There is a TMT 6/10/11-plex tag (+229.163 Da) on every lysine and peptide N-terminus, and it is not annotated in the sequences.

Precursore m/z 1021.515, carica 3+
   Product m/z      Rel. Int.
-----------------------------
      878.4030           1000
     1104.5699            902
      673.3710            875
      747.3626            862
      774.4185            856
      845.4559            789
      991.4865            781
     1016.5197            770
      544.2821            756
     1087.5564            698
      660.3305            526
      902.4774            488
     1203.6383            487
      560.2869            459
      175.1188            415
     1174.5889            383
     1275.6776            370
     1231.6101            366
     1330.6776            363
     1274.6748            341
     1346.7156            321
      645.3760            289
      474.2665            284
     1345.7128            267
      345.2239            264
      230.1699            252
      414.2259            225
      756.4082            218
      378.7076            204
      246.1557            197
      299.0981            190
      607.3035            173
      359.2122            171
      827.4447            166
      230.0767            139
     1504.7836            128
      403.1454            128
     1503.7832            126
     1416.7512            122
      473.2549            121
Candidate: EGGSITAGNASGVNDSAAAVLLMSGEEVAR
Posterior probability: 99%
Alternatives: nothing close
Elemental formula: C123[13C]4H213N36[15N]O48S; Calculated monoisotopic mass: 3061.5189 Da; Explained intensity: 91%; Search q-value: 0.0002; Observed mass: 3061.523 Da
Assigned peaks: 175.1188 is y1 +R, 246.1557 is y2 +A, 345.2239 is y3 +V, 474.2665 is y4 +E, 660.3305 is y6 +GE, 747.3626 is y7 +S, 878.4030 is y8 +M, 991.4865 is y9 +L, 1104.5699 is y10 +L, 1203.6383 is y11 +V, 1274.6748 is y12 +A, 1345.7128 is y13 +A, 1416.7512 is y14 +A, 1503.7832 is y15 +S, 359.2122 is b1 +E, 473.2549 is b3 +GG, 560.2869 is b4 +S, 673.3710 is b5 +I, 774.4185 is b6 +T, 845.4559 is b7 +A, 902.4774 is b8 +G, 1016.5197 is b9 +N, 1087.5564 is b10 +A, 1174.5889 is b11 +S, 1231.6101 is b12 +G, 1330.6776 is b13 +V, 756.4082 is b6-H2O, 827.4447 is b7-H2O, 645.3760 is a5, 230.0767 is int(ND), 403.1454 is int(SGEE), 230.1699 is tag ion, 1275.6776 is y12 M+1, 1346.7156 is y13 M+1, 1504.7836 is y15 M+1

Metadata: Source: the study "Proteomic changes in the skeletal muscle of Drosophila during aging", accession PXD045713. The sample was sourced from Drosophila melanogaster. Recorded for this sample: run type: fraction series; strain: w1118; material: thorax (skeletal muscle), male; mixed conditions: age 1 week and 8 weeks; fraction: 8. Protein digestion was performed with trypsin. Instrument and fragmentation method: Orbitrap Fusion, HCD.